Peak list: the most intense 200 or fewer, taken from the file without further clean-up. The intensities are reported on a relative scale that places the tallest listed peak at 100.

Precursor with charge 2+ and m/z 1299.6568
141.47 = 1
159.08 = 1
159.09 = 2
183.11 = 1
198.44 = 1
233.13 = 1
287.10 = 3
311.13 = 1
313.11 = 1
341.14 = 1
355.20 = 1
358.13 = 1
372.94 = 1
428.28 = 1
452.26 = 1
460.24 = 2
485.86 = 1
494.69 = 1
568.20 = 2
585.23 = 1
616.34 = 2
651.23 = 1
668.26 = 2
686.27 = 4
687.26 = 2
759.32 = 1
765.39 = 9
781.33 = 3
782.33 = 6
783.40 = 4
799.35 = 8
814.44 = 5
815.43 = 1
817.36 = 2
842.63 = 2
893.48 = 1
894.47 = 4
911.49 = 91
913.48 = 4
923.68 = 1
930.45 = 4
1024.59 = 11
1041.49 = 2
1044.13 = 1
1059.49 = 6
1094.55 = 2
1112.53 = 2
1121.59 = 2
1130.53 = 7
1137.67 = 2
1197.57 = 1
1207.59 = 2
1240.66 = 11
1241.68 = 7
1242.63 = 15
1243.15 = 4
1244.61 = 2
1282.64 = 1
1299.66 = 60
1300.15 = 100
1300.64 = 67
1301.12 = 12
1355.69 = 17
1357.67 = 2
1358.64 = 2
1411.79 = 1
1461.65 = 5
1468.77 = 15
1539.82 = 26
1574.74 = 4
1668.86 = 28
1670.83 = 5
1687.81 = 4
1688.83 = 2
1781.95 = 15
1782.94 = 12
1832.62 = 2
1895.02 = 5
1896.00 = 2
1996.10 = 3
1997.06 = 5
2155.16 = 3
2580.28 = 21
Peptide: DGNASGTTLLEALDCILPPTRPTDK [99%]
PTMs: none | Chemical formula: C110H184N30O40S | Theoretical neutral mass: 2597.3007 Da | Mass error: -0.6 ppm | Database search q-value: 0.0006 | Order not fixed by the main ion series: D1-N3, S5-T7, P19-T20, P22-K25
Fragment annotation:
| m/z | ion |
|---|---|
| 159.08 | internal AS |
| 287.10 | b3 |
| 358.13 | b4 |
| 452.26 | internal PPTR |
| 460.24 | y4 |
| 585.23 | b7-H2O |
| 616.34 | y5 |
| 686.27 | b8-H2O |
| 687.26 | b8-NH3 |
| 799.35 | b9-H2O |
| 814.44 | y7 |
| 817.36 | b9 |
| 893.48 | y8-H2O |
| 894.47 | y8-NH3 |
| 911.49 | y8 |
| 930.45 | b10 |
| 1024.59 | y9 |
| 1041.49 | b11-H2O |
| 1059.49 | b11 |
| 1112.53 | b12-H2O |
| 1130.53 | b12 |
| 1137.67 | y10 |
| 1240.66 | y11 |
| 1299.66 | precursor²⁺ |
| 1300.15 | precursor²⁺ iso1 |
| 1300.64 | precursor²⁺ iso2 |
| 1355.69 | y12 |
| 1358.64 | b14 |
| 1461.65 | b15 |
| 1468.77 | y13 |
| 1539.82 | y14 |
| 1574.74 | b16 |
| 1668.86 | y15 |
| 1687.81 | b17 |
| 1781.95 | y16 |
| 1782.94 | y16 iso1 |
| 1895.02 | y17 |
| 1996.10 | y18 |

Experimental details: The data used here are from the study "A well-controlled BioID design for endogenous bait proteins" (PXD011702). This sample is of Homo sapiens origin. Sample conditions: strain: HCT116; material: cells; treatment: doxorubicin and biotin; dose: doxorubicin 1 µM; biotin 50 µM; time: 24 h; medium: McCoy's 5A with dialyzed FBS; extract: streptavidin enrichment of biotinylated proteins. The peptides result from digestion with trypsin. Instrument | Q Exactive. Multiply charged fragments may be listed at their singly charged m/z, since the data were charge-deconvoluted.